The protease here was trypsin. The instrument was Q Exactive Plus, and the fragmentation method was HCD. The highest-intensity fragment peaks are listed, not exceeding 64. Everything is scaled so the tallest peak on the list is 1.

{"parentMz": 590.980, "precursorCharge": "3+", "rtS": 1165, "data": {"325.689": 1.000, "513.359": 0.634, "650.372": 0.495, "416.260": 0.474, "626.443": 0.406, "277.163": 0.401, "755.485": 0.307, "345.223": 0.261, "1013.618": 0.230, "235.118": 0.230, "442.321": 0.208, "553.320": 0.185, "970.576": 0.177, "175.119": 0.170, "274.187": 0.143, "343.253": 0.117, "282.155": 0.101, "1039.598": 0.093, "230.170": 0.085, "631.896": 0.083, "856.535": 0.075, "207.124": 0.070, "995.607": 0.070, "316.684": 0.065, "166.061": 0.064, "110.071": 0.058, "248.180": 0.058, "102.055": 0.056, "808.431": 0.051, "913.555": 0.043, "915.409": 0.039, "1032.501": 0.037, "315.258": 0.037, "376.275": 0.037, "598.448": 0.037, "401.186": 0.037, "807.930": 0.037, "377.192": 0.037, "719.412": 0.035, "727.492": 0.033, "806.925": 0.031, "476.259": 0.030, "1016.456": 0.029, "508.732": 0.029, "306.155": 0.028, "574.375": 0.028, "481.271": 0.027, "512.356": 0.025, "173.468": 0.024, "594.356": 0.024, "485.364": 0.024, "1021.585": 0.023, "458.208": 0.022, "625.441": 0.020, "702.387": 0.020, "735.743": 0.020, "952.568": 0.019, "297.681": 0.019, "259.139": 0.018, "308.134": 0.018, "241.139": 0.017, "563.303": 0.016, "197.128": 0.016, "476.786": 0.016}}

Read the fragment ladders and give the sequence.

Precursor m/z 590.980 at 3+ works out to 1769.918 Da neutral mass.

y ions, from the C-terminus, starting at water plus a proton (19.018):
y1 175.119: +156.101 = R
y2 274.187: +99.068 = V
y3 345.223: +71.036 = A
y4 416.260: +71.037 = A
y5 553.320: +137.060 = H
y6 650.372: +97.052 = P
y ion 915.409: +265.037 = unidentified residues
y ion 1016.456: +101.047 = T
Gap from the last y ion to MH+: 754.47 = unidentified residues

b series, reading in from the N-terminus, initial value a proton (1.007):
b1 343.253: +342.246 = L/I with the terminal +229.16
b2 442.321: +99.068 = V
b3 513.359: +71.038 = A
b4 626.443: +113.084 = L/I
b5 755.485: +129.042 = E
b6 856.535: +101.050 = T
b7 913.555: +57.020 = G
b8 970.576: +57.021 = G

b 970.576 plus y 650.372 differs from the neutral mass plus two protons by 150.98 = C(+47.98)

The matched peptide is [TMT6plex]-IVAIETGGC[Trioxidation]PHAAVR, calculated mass 1769.930 Da. These steps cannot tell L from I.

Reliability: 90%
What each peak is: 102.055 Imm-E, 110.071 Imm-H, 175.119 y_1, 207.124 internal PH-CO, 230.170 cleaved tag, 235.118 internal PH, 274.187 y_2, 277.163 y_5++, 306.155 internal PHA, 315.258 a_1, 325.689 y_6++, 343.253 b_1, 345.223 y_3, 377.192 internal PHAA, 401.186 y_7++, 416.260 y_4, 442.321 b_2, 458.208 y_9++, 476.259 internal PHAAV, 485.364 a_3, 508.732 y_10++, 513.359 b_3, 553.320 y_5, 598.448 a_4, 626.443 b_4, 650.372 y_6, 727.492 a_5, 755.485 b_5, 856.535 b_6, 913.555 b_7, 915.409 y_9, 952.568 b_8-H2O, 970.576 b_8, 1016.456 y_10